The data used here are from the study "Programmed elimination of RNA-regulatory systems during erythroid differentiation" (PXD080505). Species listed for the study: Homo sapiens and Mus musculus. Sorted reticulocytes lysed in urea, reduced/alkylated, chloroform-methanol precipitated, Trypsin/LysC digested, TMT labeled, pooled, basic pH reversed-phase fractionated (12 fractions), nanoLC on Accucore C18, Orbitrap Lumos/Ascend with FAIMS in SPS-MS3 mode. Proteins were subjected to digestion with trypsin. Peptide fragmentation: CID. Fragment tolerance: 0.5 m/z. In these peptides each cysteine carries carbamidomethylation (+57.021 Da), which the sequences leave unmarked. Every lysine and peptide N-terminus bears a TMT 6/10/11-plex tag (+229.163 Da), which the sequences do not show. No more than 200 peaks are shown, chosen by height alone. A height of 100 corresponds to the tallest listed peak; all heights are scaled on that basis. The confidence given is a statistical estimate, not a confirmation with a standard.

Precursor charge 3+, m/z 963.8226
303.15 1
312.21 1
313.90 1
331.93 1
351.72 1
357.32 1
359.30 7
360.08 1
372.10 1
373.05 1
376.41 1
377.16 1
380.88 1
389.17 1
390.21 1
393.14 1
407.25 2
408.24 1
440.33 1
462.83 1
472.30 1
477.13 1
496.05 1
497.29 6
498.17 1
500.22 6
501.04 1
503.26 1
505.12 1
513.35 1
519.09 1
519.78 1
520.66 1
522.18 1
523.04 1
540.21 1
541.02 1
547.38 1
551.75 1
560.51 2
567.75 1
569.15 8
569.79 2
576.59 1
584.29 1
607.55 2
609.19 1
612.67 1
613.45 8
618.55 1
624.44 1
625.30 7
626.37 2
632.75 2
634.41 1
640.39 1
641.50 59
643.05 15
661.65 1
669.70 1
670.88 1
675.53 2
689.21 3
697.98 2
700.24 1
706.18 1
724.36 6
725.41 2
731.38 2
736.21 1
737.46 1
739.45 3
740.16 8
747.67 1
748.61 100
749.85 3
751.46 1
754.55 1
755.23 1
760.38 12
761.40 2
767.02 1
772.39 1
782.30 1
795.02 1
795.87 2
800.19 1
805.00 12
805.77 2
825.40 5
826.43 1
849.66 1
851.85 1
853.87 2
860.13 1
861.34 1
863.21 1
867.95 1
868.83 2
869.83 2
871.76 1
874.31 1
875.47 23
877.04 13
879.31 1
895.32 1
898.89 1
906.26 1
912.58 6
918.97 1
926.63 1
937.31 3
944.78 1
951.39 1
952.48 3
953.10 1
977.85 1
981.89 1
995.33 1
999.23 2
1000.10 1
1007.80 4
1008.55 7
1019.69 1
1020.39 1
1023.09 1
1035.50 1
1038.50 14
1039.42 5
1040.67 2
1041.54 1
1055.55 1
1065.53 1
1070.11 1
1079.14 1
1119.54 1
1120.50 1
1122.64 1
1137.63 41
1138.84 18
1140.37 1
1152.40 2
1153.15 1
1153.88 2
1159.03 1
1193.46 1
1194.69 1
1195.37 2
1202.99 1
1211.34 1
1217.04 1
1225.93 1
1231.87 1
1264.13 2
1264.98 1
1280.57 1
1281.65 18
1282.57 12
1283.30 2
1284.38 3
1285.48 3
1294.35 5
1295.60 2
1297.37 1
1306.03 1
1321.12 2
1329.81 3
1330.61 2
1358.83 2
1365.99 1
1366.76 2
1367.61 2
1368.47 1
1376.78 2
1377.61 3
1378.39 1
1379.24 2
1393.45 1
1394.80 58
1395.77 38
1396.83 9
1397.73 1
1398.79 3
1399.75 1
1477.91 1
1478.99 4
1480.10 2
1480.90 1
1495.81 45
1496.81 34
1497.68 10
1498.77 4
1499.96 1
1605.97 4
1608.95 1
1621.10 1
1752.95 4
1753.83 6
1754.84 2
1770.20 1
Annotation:
ion	m/z
y5	497.29
y6 +Q	625.30
y7 +V	724.36
y8 +T	825.40
y9 +S	912.58
y11 +PQ	1137.63
y11++	569.15
y12++ +F	643.05
y13 +N	1398.79
y14 +P	1495.81
y14++	748.61
y15++ +I	805.00
b3 +AAQ	500.22
b4 +I	613.45
b5 +F	760.38
b6 +D	875.47
b7 +Y	1038.50
b9 +NE	1281.65
b9++	641.50
b10 +I	1394.80
b12 +PN	1605.97
b13 +F	1752.95
b13++	877.04
b21++	1294.35
b22++ +A	1329.81
y14-H2O++	739.45
b10-NH3	1377.61
y5 iso1	498.17
b3 iso1	501.04
y6 iso1	626.37
y7 iso1	725.41
b5 iso1	761.40
y8 iso1	826.43
b7 iso1	1039.42
b9 iso1	1282.57
b10 iso1	1395.77
y13 iso1	1399.75
y14 iso1	1496.81
b13 iso1	1753.83
Possible peptides: {"AAQIFDYNEIPNFPQSTVQGHAGR": "secure"}
Formula: C126[13C]4H194N35[15N]O39 | Calculated mass: 2888.4408 Da | Intensity explained: 71% | Bond coverage: 17 of 23 | From protein: Purine nucleoside phosphorylase (Pnp2, Q9D8C9) | Species: Mus musculus | Neutral mass: 2888.446 Da